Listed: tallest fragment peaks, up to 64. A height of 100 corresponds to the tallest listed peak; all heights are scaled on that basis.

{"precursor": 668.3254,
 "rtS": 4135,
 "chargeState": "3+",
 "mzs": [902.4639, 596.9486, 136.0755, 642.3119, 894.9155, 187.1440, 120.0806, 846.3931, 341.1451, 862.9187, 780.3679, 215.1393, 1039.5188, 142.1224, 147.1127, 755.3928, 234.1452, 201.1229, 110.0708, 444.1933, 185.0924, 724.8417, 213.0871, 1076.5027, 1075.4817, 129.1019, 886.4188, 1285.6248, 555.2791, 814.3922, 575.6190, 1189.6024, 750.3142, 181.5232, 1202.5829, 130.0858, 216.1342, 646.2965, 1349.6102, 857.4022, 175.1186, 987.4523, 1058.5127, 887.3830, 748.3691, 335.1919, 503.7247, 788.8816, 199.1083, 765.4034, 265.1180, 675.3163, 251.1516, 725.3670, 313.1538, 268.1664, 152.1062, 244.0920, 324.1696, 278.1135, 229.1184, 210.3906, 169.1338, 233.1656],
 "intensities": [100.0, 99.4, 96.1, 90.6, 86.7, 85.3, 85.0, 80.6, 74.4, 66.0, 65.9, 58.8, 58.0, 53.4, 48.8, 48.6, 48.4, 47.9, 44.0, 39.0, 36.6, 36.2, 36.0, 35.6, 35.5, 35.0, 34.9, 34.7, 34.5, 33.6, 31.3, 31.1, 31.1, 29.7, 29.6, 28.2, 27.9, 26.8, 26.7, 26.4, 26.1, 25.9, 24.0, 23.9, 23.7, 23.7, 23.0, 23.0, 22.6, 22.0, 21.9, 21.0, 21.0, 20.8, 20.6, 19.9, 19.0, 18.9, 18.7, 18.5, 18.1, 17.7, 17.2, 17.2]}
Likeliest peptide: LTPDQVM(ox)YHFISGYTSK, probability 0.99
Formula: C91H135N21O28S; Calculated monoisotopic mass: 2001.9506 Da; Matched intensity: 71%; Bonds covered: 14 of 16; Protein's organism: Toxoplasma gondii; Precursor neutral mass: 2001.954 Da; Residues the ladder does not order: L1-T2, G13-Y14
Ion assignments: 110.0708 (imm H), 120.0806 (imm F), 129.1019 (y1-H2O), 130.0858 (y1-NH3), 136.0755 (imm Y), 147.1127 (y1), 185.0924 (int PD-CO), 187.1440 (a2), 199.1083 (int TP), 201.1229 (int IS), 213.0871 (int PD), 215.1393 (b2), 216.1342 (y2-H2O), 234.1452 (y2), 244.0920 (int DQ), 265.1180 (int YT), 335.1919 (y3), 341.1451 (int PDQ), 555.2791 (b5), 596.9486 (y15+++), 642.3119 (y6), 675.3163 (y11++), 724.8417 (b12++), 750.3142 (int PDQVM(ox)Y), 755.3928 (y7), 780.3679 (y13-NH3++), 788.8816 (y13++), 814.3922 (y14-CH4SO++), 846.3931 (y14++), 862.9187 (y15-CH4SO++), 894.9155 (y15++), 902.4639 (y8), 1039.5188 (y9), 1202.5829 (y10), 1285.6248 (y11-CH4SO), 1349.6102 (y11)

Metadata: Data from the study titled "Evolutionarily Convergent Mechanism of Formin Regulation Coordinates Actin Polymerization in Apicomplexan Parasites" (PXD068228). The sample originates from Toxoplasma gondii ME49. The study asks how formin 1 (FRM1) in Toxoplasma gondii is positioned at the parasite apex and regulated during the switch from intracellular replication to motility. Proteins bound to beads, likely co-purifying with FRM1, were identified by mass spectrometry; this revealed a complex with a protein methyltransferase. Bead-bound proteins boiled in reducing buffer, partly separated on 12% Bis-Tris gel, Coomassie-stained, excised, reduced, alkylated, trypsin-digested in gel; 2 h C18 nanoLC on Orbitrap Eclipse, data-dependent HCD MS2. Recorded for this sample: strain: ME49; extract: in-gel tryptic digest. Digest: trypsin. For these measurements the instrument was Orbitrap Eclipse.